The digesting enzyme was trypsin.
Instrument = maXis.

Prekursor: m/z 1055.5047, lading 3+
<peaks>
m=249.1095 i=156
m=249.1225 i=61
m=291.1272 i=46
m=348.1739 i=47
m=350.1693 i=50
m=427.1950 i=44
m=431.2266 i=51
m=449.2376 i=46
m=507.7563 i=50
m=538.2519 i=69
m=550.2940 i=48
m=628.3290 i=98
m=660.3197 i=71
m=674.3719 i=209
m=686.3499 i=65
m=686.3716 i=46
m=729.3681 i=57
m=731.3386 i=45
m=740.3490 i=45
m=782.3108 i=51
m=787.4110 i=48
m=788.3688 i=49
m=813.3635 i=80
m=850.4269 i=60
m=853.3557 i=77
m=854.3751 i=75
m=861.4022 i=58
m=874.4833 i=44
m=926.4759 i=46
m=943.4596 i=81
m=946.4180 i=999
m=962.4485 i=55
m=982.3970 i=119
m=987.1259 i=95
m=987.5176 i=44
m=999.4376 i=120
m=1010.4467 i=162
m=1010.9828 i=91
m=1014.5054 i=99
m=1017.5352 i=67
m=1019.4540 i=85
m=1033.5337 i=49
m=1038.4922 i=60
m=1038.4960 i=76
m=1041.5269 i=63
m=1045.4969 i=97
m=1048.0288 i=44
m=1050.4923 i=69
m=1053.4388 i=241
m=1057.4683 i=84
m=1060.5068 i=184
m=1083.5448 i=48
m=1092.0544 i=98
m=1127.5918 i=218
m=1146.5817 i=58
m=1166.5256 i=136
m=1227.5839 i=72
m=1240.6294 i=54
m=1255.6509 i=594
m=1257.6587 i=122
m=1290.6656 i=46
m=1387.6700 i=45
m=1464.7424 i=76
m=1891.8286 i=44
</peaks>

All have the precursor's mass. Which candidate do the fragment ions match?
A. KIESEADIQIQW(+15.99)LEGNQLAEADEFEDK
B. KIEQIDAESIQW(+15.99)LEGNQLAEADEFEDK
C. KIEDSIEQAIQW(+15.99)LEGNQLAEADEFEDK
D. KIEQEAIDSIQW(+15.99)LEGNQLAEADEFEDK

It's C: KIEDSIEQAIQW(+15.99)LEGNQLAEADEFEDK.

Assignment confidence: probable
Fragment annotation: 507.7563 -> b9++, 538.2519 -> y4+, 628.3290 -> b11++, 686.3716 -> b6+, 729.3681 -> b12++, 782.3108 -> y6+, 850.4269 -> b14++, 853.3557 -> y7+, 854.3751 -> y15++, 943.4596 -> b8+, 946.4180 -> y16-H2O++, 982.3970 -> y8+, 1010.4467 -> y17-H2O++, 1014.5054 -> b9+, 1019.4540 -> y17++, 1048.0288 -> b18-NH3++, 1053.4388 -> y9+, 1083.5448 -> b19-NH3++, 1092.0544 -> b19++, 1127.5918 -> b10+, 1166.5256 -> y10+, 1255.6509 -> b11+, 1387.6700 -> b24++, 1891.8286 -> y16-H2O+